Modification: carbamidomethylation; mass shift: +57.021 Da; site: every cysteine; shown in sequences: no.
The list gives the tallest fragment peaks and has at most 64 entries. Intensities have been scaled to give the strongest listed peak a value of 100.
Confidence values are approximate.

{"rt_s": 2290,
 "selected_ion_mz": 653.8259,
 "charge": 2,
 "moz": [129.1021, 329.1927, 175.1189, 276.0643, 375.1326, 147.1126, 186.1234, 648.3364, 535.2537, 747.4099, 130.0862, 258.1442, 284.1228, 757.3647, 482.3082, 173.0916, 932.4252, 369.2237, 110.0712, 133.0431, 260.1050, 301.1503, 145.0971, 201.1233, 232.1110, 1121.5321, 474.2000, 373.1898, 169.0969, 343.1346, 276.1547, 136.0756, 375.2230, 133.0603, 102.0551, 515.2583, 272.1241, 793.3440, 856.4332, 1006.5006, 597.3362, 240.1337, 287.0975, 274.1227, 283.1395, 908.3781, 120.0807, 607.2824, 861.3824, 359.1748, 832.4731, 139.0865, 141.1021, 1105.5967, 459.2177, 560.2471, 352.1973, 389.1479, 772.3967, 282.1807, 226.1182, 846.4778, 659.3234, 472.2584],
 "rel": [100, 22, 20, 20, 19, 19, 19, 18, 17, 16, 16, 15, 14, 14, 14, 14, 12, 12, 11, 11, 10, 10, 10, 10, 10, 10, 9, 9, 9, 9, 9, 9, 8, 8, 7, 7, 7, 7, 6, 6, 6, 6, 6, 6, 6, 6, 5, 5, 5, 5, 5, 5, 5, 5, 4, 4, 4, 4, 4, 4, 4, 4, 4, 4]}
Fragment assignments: {"147.1126": "y1 +K", "276.1547": "y2 +E", "375.2230": "y3 +V", "535.2537": "y4 +C", "648.3364": "y5 +L", "747.4099": "y6 +V", "846.4778": "y7 +V", "1006.5006": "y8 +C", "1121.5321": "y9 +D", "186.1234": "b2 +GK", "301.1503": "b3 +D", "560.2471": "b5 +CV", "659.3234": "b6 +V", "772.3967": "b7 +L", "932.4252": "b8 +C", "129.1021": "y1-18", "130.0862": "y1-17", "258.1442": "y2-18", "169.0969": "b2-17", "283.1395": "b3-18", "284.1228": "b3-17", "359.1748": "int. CVV", "373.1898": "int. VLC", "375.1326": "int. DCV", "389.1479": "int. CVE", "472.2584": "int. CVVL", "474.2000": "int. DCVV", "102.0551": "E immonium", "133.0431": "C(cam) immonium"}
Proposed peptide: GKDCVVLCVEK (prob. 0.99)
Chemical formula: C54H95N15O18S2
Bonds covered: 9 of 10
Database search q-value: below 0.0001
Protein's organism: Schistosoma mansoni

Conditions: Sample organism: Schistosoma mansoni. Proteolytic enzyme: trypsin.